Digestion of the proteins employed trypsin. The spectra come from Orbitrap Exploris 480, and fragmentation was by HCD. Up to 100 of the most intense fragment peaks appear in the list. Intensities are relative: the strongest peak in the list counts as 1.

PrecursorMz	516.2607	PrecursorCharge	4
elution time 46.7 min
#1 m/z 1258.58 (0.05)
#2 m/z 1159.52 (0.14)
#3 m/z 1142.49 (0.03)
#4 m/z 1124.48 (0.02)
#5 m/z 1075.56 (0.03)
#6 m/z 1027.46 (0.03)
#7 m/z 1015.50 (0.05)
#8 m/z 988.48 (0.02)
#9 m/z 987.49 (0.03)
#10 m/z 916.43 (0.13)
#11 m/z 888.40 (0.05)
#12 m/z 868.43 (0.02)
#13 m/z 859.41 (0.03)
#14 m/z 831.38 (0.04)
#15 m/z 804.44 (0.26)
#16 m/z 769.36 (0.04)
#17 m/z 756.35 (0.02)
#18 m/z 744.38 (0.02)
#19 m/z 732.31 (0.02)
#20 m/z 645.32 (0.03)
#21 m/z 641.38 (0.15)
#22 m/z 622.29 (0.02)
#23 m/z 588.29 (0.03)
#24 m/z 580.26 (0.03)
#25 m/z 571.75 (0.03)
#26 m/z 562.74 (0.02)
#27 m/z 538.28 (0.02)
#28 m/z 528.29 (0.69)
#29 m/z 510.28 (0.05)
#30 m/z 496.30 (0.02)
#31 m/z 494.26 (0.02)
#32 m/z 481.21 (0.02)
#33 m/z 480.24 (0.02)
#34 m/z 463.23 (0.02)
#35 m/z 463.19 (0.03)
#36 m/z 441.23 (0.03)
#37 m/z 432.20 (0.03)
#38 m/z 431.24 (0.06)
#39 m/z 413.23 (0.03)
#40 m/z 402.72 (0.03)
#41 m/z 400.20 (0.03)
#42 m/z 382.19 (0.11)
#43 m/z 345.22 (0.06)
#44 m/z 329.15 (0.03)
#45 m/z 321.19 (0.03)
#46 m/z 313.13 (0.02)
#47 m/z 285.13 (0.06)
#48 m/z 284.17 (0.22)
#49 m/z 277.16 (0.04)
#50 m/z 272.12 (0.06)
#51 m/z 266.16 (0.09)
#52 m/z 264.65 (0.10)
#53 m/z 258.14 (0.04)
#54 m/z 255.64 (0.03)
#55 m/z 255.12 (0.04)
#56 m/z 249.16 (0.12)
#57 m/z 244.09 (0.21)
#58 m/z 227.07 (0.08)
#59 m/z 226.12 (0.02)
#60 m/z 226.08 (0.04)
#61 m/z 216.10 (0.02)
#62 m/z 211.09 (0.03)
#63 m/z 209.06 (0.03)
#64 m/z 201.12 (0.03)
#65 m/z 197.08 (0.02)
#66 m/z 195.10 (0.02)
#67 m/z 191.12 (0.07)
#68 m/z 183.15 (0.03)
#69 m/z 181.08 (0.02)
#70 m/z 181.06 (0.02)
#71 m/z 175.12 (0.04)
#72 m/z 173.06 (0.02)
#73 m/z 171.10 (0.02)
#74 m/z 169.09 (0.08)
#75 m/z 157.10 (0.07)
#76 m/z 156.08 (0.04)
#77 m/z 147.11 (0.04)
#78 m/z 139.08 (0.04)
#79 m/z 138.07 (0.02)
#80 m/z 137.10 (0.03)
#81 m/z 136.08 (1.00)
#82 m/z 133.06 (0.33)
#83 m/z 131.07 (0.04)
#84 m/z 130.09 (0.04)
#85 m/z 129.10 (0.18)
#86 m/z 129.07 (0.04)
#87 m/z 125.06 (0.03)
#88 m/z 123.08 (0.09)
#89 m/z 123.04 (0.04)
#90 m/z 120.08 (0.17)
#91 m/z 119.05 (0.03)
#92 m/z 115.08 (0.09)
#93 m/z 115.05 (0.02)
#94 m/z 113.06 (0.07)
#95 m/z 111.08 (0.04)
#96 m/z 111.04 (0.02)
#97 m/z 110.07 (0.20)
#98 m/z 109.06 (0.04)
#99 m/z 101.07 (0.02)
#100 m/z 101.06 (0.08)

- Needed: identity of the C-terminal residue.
  Lysine, written K.

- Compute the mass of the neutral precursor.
  Neutral mass = 4 × (m/z − 1.00728) = 2061.014 Da.

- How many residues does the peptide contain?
  18 residues in total.

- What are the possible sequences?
  DQFFHGVGVDGVYLPFHK - 0.99

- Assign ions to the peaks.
  136.08 Y immonium, 528.29 y4, 804.44 y6, 284.17 y2, 244.09 b2, 110.07 H immonium, 129.10 y1-H2O, 120.08 F immonium, 641.38 y5, 1159.52 b11, 249.16 int YL-CO, 382.19 int PFH, 264.65 y4++, 266.16 y2-H2O, 227.07 b2-NH3, 157.10 int GV, 285.13 int FH, 431.24 y3, 272.12 int GVD, 510.28 y4-H2O, 1258.58 b12, 888.40 b8, 147.11 y1, 226.08 b2-H2O, 831.38 b7, 277.16 int YL, 130.09 y1-NH3, 441.23 int FHGV, 402.72 y6++, 1142.49 b11-NH3, 580.26 b11++, 432.20 int FFH, 571.75 b11-NH3++, 321.19 y5++, 413.23 y3-H2O, 1075.56 y9, 329.15 b5-H2O++, 732.31 b6, 173.06 int DG, 538.28 y9++, 101.07 Q immonium, 216.10 a2

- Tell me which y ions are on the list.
  y1, y2, y3, y4, y5, y6 and y9.

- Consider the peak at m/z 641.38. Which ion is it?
  The peak at m/z 641.38 is assigned to y5, which represents the last 5 residues (LPFHK), charge 1+.

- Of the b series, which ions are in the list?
  b2, b6, b7, b8, b11 and b12.